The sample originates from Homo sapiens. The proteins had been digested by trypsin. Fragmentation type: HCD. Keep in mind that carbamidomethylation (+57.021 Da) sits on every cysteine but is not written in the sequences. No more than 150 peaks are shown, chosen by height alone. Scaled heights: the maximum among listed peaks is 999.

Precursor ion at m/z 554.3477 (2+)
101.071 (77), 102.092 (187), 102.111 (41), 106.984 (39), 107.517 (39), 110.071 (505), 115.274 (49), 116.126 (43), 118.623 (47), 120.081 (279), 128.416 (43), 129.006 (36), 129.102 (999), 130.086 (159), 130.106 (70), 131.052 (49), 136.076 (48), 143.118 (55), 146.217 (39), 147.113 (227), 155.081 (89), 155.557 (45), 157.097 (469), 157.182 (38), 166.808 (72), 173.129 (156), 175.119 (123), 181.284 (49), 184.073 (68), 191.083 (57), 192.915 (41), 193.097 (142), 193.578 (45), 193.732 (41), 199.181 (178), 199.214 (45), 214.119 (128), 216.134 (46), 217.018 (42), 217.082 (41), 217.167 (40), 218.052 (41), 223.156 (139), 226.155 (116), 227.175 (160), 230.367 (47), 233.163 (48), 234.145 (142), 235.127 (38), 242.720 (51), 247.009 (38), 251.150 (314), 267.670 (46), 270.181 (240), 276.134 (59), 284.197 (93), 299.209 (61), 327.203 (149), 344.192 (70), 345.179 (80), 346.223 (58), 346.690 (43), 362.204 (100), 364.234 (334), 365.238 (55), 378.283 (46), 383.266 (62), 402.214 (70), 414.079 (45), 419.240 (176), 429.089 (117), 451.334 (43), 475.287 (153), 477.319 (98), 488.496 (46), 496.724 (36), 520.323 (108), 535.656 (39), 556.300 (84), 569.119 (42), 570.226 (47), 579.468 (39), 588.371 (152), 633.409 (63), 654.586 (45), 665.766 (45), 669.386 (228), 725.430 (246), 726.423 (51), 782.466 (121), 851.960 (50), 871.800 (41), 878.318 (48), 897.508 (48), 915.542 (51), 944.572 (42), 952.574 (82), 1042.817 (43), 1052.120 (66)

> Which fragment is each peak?
| m/z | ion |
|---|---|
| 129.102 | a1 |
| 110.071 | imm. H |
| 157.097 | b1 |
| 364.234 | LLH internal |
| 725.430 | y6 |
| 270.181 | b2 |
| 147.113 | y1 |
| 130.086 | y1-NH3 |
| 475.287 | y4 |
| 588.371 | y5 |
| 234.145 | y2 |
| 520.323 | b4 |
| 362.204 | y3 |
| 477.319 | LLHL internal |
| 345.179 | y3-NH3 |
| 101.071 | imm. Q |
| 130.106 | a1 isotope |
| 344.192 | y3-H2O |
| 633.409 | b5 |
| 383.266 | b3 |
| 365.238 | LLH internal isotope |
| 216.134 | y2-H2O |

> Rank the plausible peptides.
[Carbamyl]-LLLHLIQSK
Match confidence: 0.99

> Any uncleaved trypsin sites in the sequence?
Missed cleavages: none.

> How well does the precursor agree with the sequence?
The theoretical m/z is 554.3479, which gives an error of -0.3 ppm.

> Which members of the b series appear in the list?
b1, b2, b3, b4 and b5.

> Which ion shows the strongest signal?
The m/z 129.102 peak is a1, meaning the first residue (L), charge 1+, minus CO.